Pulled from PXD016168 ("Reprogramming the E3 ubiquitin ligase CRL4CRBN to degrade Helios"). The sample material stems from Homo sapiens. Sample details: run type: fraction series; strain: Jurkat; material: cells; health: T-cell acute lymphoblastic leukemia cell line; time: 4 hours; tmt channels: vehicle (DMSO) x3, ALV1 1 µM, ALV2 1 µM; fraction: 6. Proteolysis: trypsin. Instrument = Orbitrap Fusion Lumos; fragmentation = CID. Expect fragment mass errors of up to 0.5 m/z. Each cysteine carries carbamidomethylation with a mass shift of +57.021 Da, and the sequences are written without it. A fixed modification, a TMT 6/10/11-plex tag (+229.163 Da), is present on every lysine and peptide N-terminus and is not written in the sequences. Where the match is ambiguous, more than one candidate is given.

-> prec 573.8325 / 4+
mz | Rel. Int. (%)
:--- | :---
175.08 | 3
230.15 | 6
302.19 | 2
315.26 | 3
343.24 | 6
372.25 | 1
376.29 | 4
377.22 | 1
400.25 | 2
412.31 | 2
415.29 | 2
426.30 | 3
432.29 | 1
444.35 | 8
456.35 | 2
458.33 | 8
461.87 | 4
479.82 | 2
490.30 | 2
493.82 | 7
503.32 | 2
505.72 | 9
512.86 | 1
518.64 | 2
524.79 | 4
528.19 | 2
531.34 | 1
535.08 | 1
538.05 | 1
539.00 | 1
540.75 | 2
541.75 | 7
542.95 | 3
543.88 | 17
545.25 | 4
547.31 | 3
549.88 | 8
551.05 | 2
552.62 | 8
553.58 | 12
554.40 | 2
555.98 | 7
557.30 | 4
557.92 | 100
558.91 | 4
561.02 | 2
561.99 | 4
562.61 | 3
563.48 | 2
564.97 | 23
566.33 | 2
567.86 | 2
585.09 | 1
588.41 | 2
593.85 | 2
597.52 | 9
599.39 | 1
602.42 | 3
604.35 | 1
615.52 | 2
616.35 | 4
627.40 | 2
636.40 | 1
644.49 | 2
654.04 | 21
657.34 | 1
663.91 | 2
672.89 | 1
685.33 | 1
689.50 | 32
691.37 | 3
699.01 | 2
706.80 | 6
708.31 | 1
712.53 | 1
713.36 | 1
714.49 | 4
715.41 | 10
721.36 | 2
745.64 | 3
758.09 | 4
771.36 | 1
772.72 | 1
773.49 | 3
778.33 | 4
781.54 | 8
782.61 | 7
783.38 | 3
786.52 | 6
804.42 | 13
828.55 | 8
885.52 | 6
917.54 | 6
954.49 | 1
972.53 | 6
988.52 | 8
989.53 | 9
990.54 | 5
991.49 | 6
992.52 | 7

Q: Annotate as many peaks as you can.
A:
689.50: y12++
654.04: y11++
553.58: y9++ or y15+++
505.72: y13+++ or y8++
597.52: y10++
458.33: b7++
786.52: y14++
616.35: b4-H2O+
778.33: b6+
758.09: y13++
175.08: y1+
547.31: b3+

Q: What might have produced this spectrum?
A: AVM[Oxidation]SSGHALSPIIRPLLER
Confidence: very high, 99%

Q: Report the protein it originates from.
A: ATPase family AAA domain-containing protein 2B (ATAD2B, Q9ULI0), residues 667 to 685.